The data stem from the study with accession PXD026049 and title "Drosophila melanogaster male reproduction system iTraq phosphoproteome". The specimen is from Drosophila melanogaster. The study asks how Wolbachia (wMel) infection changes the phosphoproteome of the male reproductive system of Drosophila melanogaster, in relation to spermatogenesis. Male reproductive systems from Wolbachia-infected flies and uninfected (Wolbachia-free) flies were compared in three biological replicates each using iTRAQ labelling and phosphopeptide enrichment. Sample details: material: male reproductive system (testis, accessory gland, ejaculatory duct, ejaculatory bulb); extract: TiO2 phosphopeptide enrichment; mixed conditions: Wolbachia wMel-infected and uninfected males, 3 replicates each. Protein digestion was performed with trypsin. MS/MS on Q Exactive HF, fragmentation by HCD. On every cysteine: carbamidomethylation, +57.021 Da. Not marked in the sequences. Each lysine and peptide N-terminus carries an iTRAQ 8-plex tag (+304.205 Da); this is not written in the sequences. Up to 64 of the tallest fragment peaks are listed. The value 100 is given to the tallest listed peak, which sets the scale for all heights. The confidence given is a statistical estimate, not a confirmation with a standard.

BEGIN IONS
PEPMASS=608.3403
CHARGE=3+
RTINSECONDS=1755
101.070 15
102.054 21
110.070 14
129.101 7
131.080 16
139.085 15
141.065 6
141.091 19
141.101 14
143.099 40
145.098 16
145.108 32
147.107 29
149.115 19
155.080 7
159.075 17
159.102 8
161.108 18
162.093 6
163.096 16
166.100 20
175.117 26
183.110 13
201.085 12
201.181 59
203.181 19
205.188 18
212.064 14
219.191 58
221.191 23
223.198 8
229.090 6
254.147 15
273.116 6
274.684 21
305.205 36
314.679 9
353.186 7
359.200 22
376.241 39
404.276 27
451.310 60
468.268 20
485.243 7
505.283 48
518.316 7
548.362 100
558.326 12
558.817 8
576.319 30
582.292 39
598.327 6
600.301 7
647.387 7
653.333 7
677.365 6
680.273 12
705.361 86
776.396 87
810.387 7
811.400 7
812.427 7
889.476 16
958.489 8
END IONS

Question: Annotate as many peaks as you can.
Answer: 451.31 -> y(1) +K; 548.36 -> y(2) +P; 274.68 -> y(2)^2; 376.24 -> b(1) +A; 505.28 -> b(2) +E; 576.32 -> b(3) +A; 705.36 -> b(4) +E; 776.40 -> b(5) +A; 889.48 -> b(6) +I; 958.49 -> b(7)-18; 677.37 -> a(4); 273.12 -> internal SAN; 102.05 -> immonium E; 305.21 -> cleaved tag

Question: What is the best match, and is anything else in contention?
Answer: AEAEAISANNPK
ID confidence: 0.99
Could also be: none in contention

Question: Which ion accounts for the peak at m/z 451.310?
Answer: m/z 451.310 corresponds to y(1), i.e. the last residue (K), charge 1+.

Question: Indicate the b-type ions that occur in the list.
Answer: b1, b2, b3, b4, b5 and b6.

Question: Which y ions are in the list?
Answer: y1 and y2.